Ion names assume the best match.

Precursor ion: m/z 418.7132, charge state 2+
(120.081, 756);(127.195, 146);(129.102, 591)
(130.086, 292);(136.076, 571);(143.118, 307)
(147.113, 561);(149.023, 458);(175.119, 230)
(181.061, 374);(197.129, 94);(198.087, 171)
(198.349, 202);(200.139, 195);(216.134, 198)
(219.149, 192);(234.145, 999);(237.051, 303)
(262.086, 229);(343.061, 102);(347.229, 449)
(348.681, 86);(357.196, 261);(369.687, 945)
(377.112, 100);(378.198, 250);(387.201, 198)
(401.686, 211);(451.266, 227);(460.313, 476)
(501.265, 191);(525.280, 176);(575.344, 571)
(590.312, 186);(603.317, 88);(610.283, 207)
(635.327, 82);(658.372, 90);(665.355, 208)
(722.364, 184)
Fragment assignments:
129.102	y_1-H2O
130.086	y_1-NH3
147.113	y_1
198.087	b_2-CH4SO
216.134	y_2-H2O
234.145	y_2
262.086	b_2
347.229	y_3
377.112	b_3
460.313	y_4
575.344	y_5
658.372	y_6-CH4SO
Proposed peptide: NM[Oxidation]DLLSK
ID confidence: very strong, 99%
PTMs: oxidation on M2
Monoisotopic mass: 835.4110 Da
Precursor error: +1.1 ppm
Bonds covered: 5 of 6
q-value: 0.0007
Source protein: Programmed cell death 6-interacting protein (PDCD6IP, A0A2B4SVC1)
Position in protein: 519-525
Organism: Stylophora pistillata
Precursor neutral mass: 835.412 Da
Order not shown by the fragments: N1-M2

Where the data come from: The sample was prepared from Stylophora pistillata. Experimental condition: material: whole body tissue; treatment: seawater pCO2 ~480 ppm (control); time: 62 days; medium: seawater at 28 C; method: Q Exactive HF, label-free. Proteolysis was carried out with trypsin. Dissociation method: HCD.